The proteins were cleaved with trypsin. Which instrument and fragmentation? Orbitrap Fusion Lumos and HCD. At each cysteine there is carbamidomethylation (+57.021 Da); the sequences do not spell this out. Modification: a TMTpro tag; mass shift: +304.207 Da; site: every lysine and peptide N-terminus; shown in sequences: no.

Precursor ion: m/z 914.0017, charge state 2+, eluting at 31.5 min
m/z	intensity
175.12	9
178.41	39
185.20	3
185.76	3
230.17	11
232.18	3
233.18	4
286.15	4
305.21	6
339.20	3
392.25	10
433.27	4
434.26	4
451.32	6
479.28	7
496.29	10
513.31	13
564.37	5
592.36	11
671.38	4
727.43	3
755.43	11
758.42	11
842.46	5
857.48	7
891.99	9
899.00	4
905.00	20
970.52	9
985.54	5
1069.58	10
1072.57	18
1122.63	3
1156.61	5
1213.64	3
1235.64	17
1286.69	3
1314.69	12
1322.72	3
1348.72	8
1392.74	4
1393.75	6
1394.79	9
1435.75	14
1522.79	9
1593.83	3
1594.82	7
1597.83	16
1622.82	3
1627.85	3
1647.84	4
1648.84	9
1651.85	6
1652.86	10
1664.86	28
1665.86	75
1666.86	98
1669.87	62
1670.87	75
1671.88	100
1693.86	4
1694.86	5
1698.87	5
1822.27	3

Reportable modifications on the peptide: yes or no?
No, nothing to report.

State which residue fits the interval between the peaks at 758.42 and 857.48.
They sit 99.06 apart, and that matches valine (V) (residue mass 99.07).

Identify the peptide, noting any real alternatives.
SSLYSQVSGTPLQR (confidence 0.99)

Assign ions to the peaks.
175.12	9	y1
178.41	39	unknown
185.20	3	unknown
185.76	3	unknown
230.17	11	unknown
232.18	3	unknown
233.18	4	unknown
286.15	4	y2-NH3
305.21	6	whole tag
339.20	3	int PLQ
392.25	10	b1
433.27	4	unknown
434.26	4	unknown
451.32	6	unknown
479.28	7	b2
496.29	10	y4-NH3
513.31	13	y4
564.37	5	a3
592.36	11	b3
671.38	4	y6
727.43	3	a4
755.43	11	b4
758.42	11	y7
842.46	5	b5
857.48	7	y8
891.99	9	unknown
899.00	4	unknown
905.00	20	precursor-H2O++
970.52	9	b6
985.54	5	y9
1069.58	10	b7
1072.57	18	y10
1122.63	3	unknown
1156.61	5	b8
1213.64	3	b9
1235.64	17	y11
1286.69	3	a10
1314.69	12	b10
1322.72	3	unknown
1348.72	8	y12
1392.74	4	unknown
1393.75	6	unknown
1394.79	9	unknown
1435.75	14	y13
1522.79	9	unknown
1593.83	3	unknown
1594.82	7	unknown
1597.83	16	unknown
1622.82	3	unknown
1627.85	3	unknown
1647.84	4	unknown
1648.84	9	unknown
1651.85	6	unknown
1652.86	10	unknown
1664.86	28	unknown
1665.86	75	unknown
1666.86	98	unknown
1669.87	62	unknown
1670.87	75	unknown
1671.88	100	unknown
1693.86	4	unknown
1694.86	5	unknown
1698.87	5	unknown
1822.27	3	unknown